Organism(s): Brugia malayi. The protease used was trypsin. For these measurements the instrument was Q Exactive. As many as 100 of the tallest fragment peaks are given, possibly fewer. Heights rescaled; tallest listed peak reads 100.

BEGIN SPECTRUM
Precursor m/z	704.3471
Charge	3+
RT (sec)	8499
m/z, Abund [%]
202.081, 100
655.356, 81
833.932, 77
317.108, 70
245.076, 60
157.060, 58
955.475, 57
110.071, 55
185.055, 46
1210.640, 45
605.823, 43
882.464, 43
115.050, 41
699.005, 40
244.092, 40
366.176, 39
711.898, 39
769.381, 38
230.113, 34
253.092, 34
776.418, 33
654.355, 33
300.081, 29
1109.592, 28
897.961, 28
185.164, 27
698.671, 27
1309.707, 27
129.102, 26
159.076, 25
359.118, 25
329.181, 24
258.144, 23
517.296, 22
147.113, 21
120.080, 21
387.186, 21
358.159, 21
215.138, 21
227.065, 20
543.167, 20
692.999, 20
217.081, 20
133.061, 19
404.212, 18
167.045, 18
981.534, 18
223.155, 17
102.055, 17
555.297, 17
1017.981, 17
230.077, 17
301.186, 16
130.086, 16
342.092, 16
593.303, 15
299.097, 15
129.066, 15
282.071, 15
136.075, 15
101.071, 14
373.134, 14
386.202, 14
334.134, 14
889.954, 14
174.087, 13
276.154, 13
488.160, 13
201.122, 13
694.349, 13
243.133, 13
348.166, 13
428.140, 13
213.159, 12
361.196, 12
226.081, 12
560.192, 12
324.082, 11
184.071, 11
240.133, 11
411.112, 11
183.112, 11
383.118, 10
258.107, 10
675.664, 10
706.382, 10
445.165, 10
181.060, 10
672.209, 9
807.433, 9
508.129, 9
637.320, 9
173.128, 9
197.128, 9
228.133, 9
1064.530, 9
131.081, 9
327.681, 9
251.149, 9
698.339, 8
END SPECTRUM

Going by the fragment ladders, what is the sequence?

The precursor, m/z 704.3471 with charge state 3+, has neutral mass 2110.019 Da.

The y ladder begins at 19.018 (water plus a proton) and is read from the C-terminus:
y1 147.113: +128.095 = K
y2 276.154: +129.041 = E
y3 404.212: +128.058 = Q
y4 517.296: +113.084 = L/I
y5 654.355: +137.059 = H
y6 769.381: +115.026 = D
y7 882.464: +113.083 = L/I
y8 981.534: +99.070 = V
y ion 1109.592: +128.058 = a gap that fits Q, or A + G (order open)
y ion 1210.640: +101.048 = T
y ion 1309.707: +99.067 = V
End of the y ladder to MH+: 801.32 = a gap that this step does not resolve

The b ladder begins at 1.007 (a proton) and is read from the N-terminus:
b2 202.081: +201.074 = a gap that fits N + S (order open)
b3 317.108: +115.027 = D
b4 445.165: +128.057 = Q
b5 560.192: +115.027 = D

Across the two ladders, b 560.192 to the complement of y 1309.707: 242.14 = a gap that fits E + L/I, or K + N (order open)

That gives [201.074]DQD[242.14]VT[128.058]VLDHLQEK; these steps do not settle the rest. Each L may be isoleucine.

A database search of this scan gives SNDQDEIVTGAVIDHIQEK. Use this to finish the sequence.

201.074 = SN (calculated 201.075)
242.14 = EI (calculated 242.127)
128.058 = GA (calculated 128.059)
Peptide mass: 2110.018 Da (calculated).

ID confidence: secure, 99%
Fragment ions:
mz,ion
147.11,y1+
276.15,y2+
404.21,y3+
517.30,y4+
654.36,y5+
327.68,y5++
769.38,y6+
882.46,y7+
981.53,y8+
1109.59,y10+
555.30,y10++
1210.64,y11+
605.82,y11++
1309.71,y12+
655.36,y12++
711.90,y13++
776.42,y14++
833.93,y15++
897.96,y16++
955.48,y17++
637.32,y17+++
202.08,b2+
317.11,b3+
445.17,b4+
560.19,b5+
129.10,y1-H2O+
130.09,y1-NH3+
258.14,y2-H2O+
386.20,y3-H2O+
387.19,y3-NH3+
184.07,b2-H2O+
185.06,b2-NH3+
299.10,b3-H2O+
300.08,b3-NH3+
428.14,b4-NH3+
543.17,b5-NH3+
672.21,b6-NH3+
174.09,a2+
698.34,precursor-H2O+++
698.67,precursor-NH3+++
129.07,int GA
131.08,int TG-CO
159.08,int TG
173.13,int VT-CO
183.11,int VT-H2O
185.16,int IV-CO
201.12,int VT
213.16,int IV
215.14,int EI-CO
217.08,int DE-CO
223.16,int HI-CO
227.07,int DE-H2O
228.13,int GAV
230.08,int ND
230.11,int TGA
243.13,int EI
244.09,int DQ
245.08,int DE
251.15,int HI
253.09,int DH
258.11,int QE
329.18,int VTGA
358.16,int DEI
359.12,int DQD
366.18,int IDH
373.13,int QDE
488.16,int DQDE
101.07,imm(Q)
102.06,imm(E)
110.07,imm(H)
699.01,precursor-NH3+++ isotope